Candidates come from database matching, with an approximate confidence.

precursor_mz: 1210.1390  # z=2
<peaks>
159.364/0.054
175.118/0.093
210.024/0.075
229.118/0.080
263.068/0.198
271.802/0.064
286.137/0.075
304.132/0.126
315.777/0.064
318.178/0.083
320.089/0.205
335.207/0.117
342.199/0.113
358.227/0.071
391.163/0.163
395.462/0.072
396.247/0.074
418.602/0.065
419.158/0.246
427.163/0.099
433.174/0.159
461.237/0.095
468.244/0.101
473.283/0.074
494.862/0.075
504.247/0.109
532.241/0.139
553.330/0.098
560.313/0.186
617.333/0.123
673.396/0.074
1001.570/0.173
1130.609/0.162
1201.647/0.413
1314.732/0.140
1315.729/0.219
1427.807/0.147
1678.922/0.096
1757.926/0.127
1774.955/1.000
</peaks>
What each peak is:
m/z 175.118: y(1)
m/z 229.118: internal ID
m/z 263.068: internal DM[+15.9949]
m/z 304.132: internal M[+15.9949]GV
m/z 320.089: internal DM[+15.9949]G
m/z 342.199: b(3)
m/z 419.158: internal DM[+15.9949]GV
m/z 433.174: internal IDM[+15.9949]G
m/z 461.237: internal PSYL
m/z 473.283: y(4)
m/z 560.313: y(5)
m/z 673.396: y(6)
m/z 1001.570: y(9)
m/z 1130.609: y(10)
m/z 1201.647: y(11)
m/z 1314.732: y(12)
m/z 1315.729: y(12) 13C
m/z 1427.807: y(13)
m/z 1757.926: y(16)-NH3
m/z 1774.955: y(16)
Candidate peptides:
1) LIDM[+15.9949]GVPSYLIAETLNLSVAQR (secure)
Elemental formula: C107H179N27O34S | Theoretical neutral mass: 2418.2828 Da | Precursor error: -8.0 ppm | Share of listed intensity explained: 69% | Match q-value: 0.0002 | Protein: GspE-like type II secretion system ATPase (Fjoh_0617, A5FMB3) | Position in protein: 336-357 | Species: Flavobacterium johnsoniae | Measured neutral mass: 2418.263 Da

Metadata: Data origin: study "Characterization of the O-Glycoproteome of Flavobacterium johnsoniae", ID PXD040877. Sample: Flavobacterium johnsoniae UW101. Sample details: strain: UW101; material: soluble fraction; extract: SDS-PAGE gel bands, trypsin digest. The proteins underwent trypsin digestion. The instrument used was Orbitrap Fusion Lumos.